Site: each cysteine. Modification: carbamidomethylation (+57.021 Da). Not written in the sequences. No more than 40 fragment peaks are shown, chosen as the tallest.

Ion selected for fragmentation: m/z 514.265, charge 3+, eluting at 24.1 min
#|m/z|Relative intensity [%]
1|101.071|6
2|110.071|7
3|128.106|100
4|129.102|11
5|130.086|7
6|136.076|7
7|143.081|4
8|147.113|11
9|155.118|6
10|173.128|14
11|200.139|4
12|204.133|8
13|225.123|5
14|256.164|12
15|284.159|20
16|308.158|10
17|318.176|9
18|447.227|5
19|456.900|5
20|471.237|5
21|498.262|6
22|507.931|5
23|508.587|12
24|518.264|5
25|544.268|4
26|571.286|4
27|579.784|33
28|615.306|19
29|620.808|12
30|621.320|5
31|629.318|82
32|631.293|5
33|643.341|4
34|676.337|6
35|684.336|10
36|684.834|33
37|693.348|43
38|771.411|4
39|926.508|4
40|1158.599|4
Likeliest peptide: [Acetyl]-IQVYSRHPAENGK
Chance of being right: 99%
Not ruled out: none close
Share of listed intensity explained: 82%
Protein's organism: Homo sapiens
Order taken from the database: Y4-H7, P8-E10
Labelled peaks: 147.113 = y1 +K; 204.133 = y2 +G; 318.176 = y3 +N; 615.306 = y6 +PAE; 308.158 = y6^2; 579.784 = y10^2; 629.318 = y11^2 +V; 693.348 = y12^2 +Q; 284.159 = b2 +[Acetyl]-IQ; 129.102 = y1-H2O; 130.086 = y1-NH3; 620.808 = y11-NH3^2; 684.336 = y12-H2O^2; 684.834 = y12-NH3^2; 771.411 = b6-H2O; 128.106 = a1; 256.164 = a2; 508.587 = precursor-NH3^3; 101.071 = imm. Q; 110.071 = imm. H; 136.076 = imm. Y

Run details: The origin of the sample is Homo sapiens. Protease for the digest: trypsin. The peptide ions were fragmented by HCD.